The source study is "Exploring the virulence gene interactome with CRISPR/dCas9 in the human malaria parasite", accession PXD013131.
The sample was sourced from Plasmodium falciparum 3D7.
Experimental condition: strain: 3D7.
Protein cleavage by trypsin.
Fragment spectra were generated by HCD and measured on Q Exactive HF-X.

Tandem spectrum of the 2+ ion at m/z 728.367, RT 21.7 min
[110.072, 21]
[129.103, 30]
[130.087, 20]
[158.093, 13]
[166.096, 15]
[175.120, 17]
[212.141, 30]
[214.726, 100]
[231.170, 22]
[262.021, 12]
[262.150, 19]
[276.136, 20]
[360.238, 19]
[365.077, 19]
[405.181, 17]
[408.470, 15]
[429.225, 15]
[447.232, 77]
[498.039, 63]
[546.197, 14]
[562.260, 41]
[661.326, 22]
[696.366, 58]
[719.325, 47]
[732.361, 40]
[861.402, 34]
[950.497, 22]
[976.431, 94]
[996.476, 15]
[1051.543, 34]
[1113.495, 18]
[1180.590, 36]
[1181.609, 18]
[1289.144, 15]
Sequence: M[+15.9949]KETAENYLGRK, probability 90%
Formula: C61H102N18O21S
Explained intensity: 24%
Cleavages seen: 4 of 11
From protein: Heat shock protein 70 (PF3D7_1134000, Q8II24)
Location: 162-173
Measured neutral mass: 1454.719 Da
Ions assigned: precursor-CH4SO 2+ 696.366, y10 1180.590, y9 1051.543, y1-H2O 129.103, y8 950.497, y1-NH3 130.087, b2 276.136, y3 360.238, b3 405.181